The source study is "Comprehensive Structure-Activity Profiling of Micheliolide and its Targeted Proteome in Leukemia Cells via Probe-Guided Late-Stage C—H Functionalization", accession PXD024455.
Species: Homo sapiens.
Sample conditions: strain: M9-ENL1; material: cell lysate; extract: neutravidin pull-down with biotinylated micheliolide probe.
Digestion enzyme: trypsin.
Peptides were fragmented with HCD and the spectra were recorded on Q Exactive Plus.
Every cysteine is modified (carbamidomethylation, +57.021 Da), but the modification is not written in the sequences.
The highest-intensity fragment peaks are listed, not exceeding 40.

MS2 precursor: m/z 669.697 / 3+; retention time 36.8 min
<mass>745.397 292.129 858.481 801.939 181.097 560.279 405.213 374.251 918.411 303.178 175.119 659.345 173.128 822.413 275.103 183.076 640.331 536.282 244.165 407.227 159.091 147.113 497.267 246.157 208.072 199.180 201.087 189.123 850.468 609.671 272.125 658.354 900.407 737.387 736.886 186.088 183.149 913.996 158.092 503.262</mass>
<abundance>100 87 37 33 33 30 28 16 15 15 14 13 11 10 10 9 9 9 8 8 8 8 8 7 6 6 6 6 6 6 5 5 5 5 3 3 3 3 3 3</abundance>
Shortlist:
1. YQILPLHSQIPREEQR, 0.90
Modifications: none | Elemental formula: C89H143N27O26 | Monoisotopic mass: 2006.0698 Da | Share of listed intensity explained: 57% | Bond coverage: 6 of 15 | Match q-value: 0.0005 | Source protein: ATP-dependent RNA helicase A (DHX9, Q08211) | Protein positions: 681-696 | Taxon: Homo sapiens | Measured neutral mass: 2006.069 Da
Interpreted peaks: y12²⁺ (745.40); b2 (292.13); y14²⁺ (858.48); y13²⁺ (801.94); b3 (405.21); y2 (303.18); y1 (175.12); b2-NH3 (275.10); y10²⁺ (640.33); y12-NH3²⁺ 13C (737.39); y12-NH3²⁺ (736.89); y15-NH3²⁺ (914.00); y1-NH3 (158.09)